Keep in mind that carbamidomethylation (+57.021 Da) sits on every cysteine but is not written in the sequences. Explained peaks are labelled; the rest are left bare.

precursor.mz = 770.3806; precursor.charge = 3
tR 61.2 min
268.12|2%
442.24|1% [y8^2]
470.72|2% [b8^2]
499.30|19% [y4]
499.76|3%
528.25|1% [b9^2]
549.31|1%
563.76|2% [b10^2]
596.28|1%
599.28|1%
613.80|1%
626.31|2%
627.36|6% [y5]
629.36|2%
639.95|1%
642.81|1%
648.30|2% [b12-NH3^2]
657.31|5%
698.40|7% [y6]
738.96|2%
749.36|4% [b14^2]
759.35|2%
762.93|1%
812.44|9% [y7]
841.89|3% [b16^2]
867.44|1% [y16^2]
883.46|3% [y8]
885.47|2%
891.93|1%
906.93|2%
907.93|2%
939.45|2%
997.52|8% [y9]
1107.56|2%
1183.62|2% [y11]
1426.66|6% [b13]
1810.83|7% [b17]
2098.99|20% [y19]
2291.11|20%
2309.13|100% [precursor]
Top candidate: PIYDSNLHDASVNANAQPNIR (0.99)
Molecular formula: C98H153N31O34 | Share of listed intensity explained: 78% | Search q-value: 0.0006 | Protein: Lipid A deacylase LpxR family protein (SAMN05444388_111132, A0A1M5TH62) | Taxon: Flavobacterium johnsoniae | Precursor neutral mass: 2308.120 Da | Specificity: one end was not made by the enzyme | Stretches of unproven order: P1-I2, Y3-S5, N6-H8, S11-V12, P18-R21

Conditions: The analysed material came from Flavobacterium johnsoniae. Conditions of this sample: medium: CYE medium. The proteins had been digested by trypsin. Measurements were performed with timsTOF Pro as the instrument.